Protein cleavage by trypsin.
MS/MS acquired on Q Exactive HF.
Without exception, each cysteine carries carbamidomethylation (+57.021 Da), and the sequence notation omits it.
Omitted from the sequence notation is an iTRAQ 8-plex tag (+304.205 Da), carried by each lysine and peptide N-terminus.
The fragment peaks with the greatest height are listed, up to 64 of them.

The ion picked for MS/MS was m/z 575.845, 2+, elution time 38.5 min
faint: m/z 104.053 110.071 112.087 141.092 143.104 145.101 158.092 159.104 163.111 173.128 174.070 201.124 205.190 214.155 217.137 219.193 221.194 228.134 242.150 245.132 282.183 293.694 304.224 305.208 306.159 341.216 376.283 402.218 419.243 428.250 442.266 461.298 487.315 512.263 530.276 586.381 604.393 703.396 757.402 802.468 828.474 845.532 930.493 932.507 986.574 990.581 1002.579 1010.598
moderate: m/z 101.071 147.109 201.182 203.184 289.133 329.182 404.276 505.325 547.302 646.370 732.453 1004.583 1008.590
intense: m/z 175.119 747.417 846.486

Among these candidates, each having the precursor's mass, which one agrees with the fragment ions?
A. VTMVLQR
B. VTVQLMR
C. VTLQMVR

Which one? B, VTVQLMR. Matched b and y ions per candidate: 5 for A, 11 for B and 5 for C.

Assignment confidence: 99%
Ion assignments:
Q immonium	101.071
M immonium	104.053
R-NH3 immonium	112.087
y1-NH3	158.092
TV-CO internal	173.128
y1	175.119
TV internal	201.124
QL-CO internal	214.155
LM-CO internal	217.137
VQ internal	228.134
QL internal	242.150
LM internal	245.132
y2-NH3	289.133
y2	306.159
TVQ internal	329.182
VQL internal	341.216
a1	376.283
y3-NH3	402.218
b1	404.276
y3	419.243
TVQL internal	442.266
b2-H2O	487.315
b2	505.325
y4-NH3	530.276
y4	547.302
b3-H2O	586.381
b3	604.393
y5	646.370
b4	732.453
y6	747.417
b5	845.532